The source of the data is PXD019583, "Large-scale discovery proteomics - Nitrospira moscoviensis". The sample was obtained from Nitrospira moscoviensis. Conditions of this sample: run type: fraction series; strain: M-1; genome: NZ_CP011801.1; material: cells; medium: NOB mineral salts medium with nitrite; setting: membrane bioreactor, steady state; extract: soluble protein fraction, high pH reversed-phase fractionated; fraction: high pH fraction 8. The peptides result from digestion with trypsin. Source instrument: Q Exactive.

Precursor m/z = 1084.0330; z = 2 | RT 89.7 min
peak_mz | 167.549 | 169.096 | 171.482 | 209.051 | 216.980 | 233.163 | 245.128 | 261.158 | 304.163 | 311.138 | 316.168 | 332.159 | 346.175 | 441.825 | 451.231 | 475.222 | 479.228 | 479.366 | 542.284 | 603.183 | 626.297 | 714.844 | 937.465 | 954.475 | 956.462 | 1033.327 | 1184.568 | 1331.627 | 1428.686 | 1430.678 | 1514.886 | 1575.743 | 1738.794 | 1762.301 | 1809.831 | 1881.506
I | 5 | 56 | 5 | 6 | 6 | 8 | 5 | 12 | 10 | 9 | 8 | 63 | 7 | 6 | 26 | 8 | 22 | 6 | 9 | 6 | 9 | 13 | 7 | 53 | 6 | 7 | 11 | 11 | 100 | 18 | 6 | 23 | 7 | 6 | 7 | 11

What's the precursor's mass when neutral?
2166.051 Da [(m/z − 1.00728) × 2].

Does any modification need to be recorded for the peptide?
No, there is none to report.

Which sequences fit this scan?
  FLPAYFPFTEPSVEMHVR 99%

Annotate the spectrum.
1428.686 y(12), 332.159 internal-PAY, 169.096 internal-PA, 954.475 y(8), 1575.743 y(13), 479.228 internal-PAYF, 714.844 y(12)²⁺, 261.158 b(2), 1331.627 y(11), 1184.568 y(10), 542.284 y(4), 311.138 internal-YF, 233.163 a(2), 1738.794 y(14), 346.175 internal-PFT, 1809.831 y(15), 937.465 y(8)-NH3, 245.128 internal-FP

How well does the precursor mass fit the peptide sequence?
The theoretical m/z is 1084.0377, which gives an error of -4.3 ppm.